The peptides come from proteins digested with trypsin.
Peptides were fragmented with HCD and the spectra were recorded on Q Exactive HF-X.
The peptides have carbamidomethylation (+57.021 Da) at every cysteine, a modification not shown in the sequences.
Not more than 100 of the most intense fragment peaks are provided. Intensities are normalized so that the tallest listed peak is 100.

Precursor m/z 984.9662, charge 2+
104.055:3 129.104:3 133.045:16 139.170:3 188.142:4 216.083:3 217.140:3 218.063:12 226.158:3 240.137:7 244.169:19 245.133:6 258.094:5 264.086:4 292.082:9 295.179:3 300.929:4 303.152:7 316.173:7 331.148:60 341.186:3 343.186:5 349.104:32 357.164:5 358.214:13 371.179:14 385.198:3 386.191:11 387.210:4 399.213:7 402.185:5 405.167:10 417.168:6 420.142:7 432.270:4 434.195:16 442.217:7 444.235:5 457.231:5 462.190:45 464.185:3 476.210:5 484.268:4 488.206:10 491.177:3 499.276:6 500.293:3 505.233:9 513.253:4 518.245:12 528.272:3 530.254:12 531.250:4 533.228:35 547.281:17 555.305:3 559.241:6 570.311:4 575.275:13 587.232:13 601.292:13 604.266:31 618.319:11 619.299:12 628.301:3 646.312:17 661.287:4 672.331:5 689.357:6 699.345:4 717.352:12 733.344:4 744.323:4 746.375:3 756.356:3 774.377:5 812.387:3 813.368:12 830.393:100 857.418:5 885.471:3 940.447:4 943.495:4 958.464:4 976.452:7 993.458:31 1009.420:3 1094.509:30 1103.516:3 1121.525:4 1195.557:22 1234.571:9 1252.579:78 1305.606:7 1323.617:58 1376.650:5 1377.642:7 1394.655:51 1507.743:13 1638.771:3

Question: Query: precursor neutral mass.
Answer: 1967.918 Da, which is the difference m/z − 1.00728 multiplied by 2.

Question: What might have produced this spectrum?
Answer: IGCMLAAGTTYPNTCNPK - almost certain

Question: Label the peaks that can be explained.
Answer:
y2: 244.169
y3: 358.214
y4: 518.245
y5: 619.299
y6: 733.344
y7: 830.393
y8: 993.458
y9: 1094.509
y10: 1195.557
y11: 1252.579
y12: 1323.617
y13: 1394.655
y14: 1507.743
y15: 1638.771
b3: 331.148
b4: 462.190
b5: 575.275
b6: 646.312
b7: 717.352
b8: 774.377
y1-H2O: 129.104
y2-H2O: 226.158
y3-NH3: 341.186
y7-H2O: 812.387
y7-NH3: 813.368
y11-H2O: 1234.571
y12-H2O: 1305.606
y13-H2O: 1376.650
b6-H2O: 628.301
b7-H2O: 699.345
b8-H2O: 756.356
b9-H2O: 857.418
b10-H2O: 958.464
b11-H2O: 1121.525
a3: 303.152
a4: 434.195
a5: 547.281
a6: 618.319
a7: 689.357
a8: 746.375
internal ML-CO: 217.140
internal GC: 218.063
internal ML: 245.133
internal CM-CO: 264.086
internal CM: 292.082
internal MLA: 316.173
internal GCM: 349.104
internal MLAA: 387.210
internal CML: 405.167
internal PNTCN: 587.232
Imm-M: 104.055
Imm-C(cam): 133.045
y13-H2O+i: 1377.642

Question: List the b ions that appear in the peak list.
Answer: b3, b4, b5, b6, b7 and b8.

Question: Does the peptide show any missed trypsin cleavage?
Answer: No site was missed.

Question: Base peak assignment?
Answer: The identity of the m/z 830.393 peak is y7: the last 7 residues (PNTCNPK), charge 1+.

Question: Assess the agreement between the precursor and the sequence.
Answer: From the calculated m/z, 984.9524, an error of +14.0 ppm follows.